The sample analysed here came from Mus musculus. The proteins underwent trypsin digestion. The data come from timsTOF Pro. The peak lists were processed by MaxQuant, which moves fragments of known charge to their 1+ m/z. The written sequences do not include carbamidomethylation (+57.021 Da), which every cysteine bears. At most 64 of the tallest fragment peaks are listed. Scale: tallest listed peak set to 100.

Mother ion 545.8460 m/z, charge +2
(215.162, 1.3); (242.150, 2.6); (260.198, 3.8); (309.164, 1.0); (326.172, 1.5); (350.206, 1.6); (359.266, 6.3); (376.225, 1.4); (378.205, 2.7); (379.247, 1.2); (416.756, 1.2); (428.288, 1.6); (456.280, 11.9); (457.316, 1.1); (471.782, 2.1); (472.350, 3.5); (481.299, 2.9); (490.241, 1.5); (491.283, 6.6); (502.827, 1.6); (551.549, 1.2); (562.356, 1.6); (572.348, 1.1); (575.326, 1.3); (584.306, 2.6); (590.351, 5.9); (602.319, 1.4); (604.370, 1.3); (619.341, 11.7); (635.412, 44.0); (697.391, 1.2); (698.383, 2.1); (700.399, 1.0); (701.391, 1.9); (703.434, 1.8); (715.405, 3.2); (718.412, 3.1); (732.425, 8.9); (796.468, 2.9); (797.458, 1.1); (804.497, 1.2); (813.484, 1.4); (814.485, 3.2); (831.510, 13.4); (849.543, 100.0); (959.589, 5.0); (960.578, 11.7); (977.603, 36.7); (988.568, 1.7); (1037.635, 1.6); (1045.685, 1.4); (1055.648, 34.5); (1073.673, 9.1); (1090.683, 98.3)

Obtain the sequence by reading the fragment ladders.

The precursor ion (m/z 545.8460, charge 2+) has a neutral mass of 1089.677 Da.

y ladder as read from the C-terminus, with water plus a proton (19.018) as the base:
y2 260.198: +241.180 = possibly K + L/I (order not shown)
y3 359.266: +99.068 = V
y4 472.350: +113.084 = L/I
y5 635.412: +163.062 = Y
y 849.543: +214.131 = possibly L/I + T (order not shown)
y 977.603: +128.060 = Q
From the final y ion to the whole peptide (MH+): 113.08 = L/I

From the N-terminus, the b series, with one proton (1.007) as its origin:
b2 242.150: +241.143 = possibly L/I + Q (order not shown)
b 456.280: +214.130 = possibly L/I + T (order not shown)
b 619.341: +163.061 = Y
b 732.425: +113.084 = L/I
b 831.510: +99.085 = V
Final b -> MH+ less water: 241.16 = possibly K + L/I (order not shown)

Partial sequence: LQ[gap 214.130]YLV[gap 241.180]. L stands for leucine or isoleucine, which have the same mass.

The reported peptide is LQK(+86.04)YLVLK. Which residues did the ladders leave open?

214.130: K(+86.04), 214.132 by calculation
241.180: LK, 241.179 by calculation
The whole peptide comes to 1089.680 Da, against 1089.677 measured.

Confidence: 0.90
What each peak is: 260.198 [y2] | 359.266 [y3] | 472.350 [y4] | 635.412 [y5] | 849.543 [y6] | 977.603 [y7] | 242.150 [b2] | 456.280 [b3] | 619.341 [b4] | 732.425 [b5] | 831.510 [b6] | 416.756 [y6-NH3(2+)] | 960.578 [y7-NH3] | 602.319 [b4-NH3] | 715.405 [b5-NH3] | 813.484 [b6-H2O] | 814.485 [b6-NH3] | 428.288 [a3] | 1090.683 [precursor] | 350.206 [int K(+86.04)Y-CO] | 376.225 [int YLV] | 378.205 [int K(+86.04)Y] | 491.283 [int K(+86.04)YL] | 590.351 [int K(+86.04)YLV]